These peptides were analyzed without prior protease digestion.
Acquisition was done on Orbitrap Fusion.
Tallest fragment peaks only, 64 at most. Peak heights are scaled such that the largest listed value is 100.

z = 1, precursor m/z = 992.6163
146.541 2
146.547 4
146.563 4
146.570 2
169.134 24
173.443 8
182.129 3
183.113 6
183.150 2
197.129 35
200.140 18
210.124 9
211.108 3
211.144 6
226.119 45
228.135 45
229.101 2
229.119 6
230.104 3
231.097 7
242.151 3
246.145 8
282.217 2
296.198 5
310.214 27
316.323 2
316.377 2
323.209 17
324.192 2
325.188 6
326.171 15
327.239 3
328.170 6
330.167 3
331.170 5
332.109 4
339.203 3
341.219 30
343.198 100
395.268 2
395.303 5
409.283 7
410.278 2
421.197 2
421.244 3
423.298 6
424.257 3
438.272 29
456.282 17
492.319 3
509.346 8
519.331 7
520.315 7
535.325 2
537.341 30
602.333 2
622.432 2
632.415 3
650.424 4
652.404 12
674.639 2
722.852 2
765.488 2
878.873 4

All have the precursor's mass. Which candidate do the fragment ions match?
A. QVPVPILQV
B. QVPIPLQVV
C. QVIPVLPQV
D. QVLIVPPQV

Select C (QVIPVLPQV). Matches among the b and y ions: 5 for A, 5 for B, 10 for C and 7 for D.

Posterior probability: 99%
Interpreted peaks: internal PV-CO 169.134; internal IP-CO 183.150; internal PV 197.129; a2 200.140; internal IP 211.144; internal PQ 226.119; b2 228.135; y2 246.145; internal VIP 310.214; y3-H2O 325.188; internal LPQ 339.203; b3 341.219; y3 343.198; internal VIPV 409.283; a4 410.278; b4-NH3 421.244; internal IPVL 423.298; b4 438.272; y4 456.282; a5 509.346; b5-H2O 519.331; b5-NH3 520.315; internal PVLPQ 535.325; b5 537.341; a6 622.432; b6-H2O 632.415; b6 650.424; y6 652.404; y7 765.488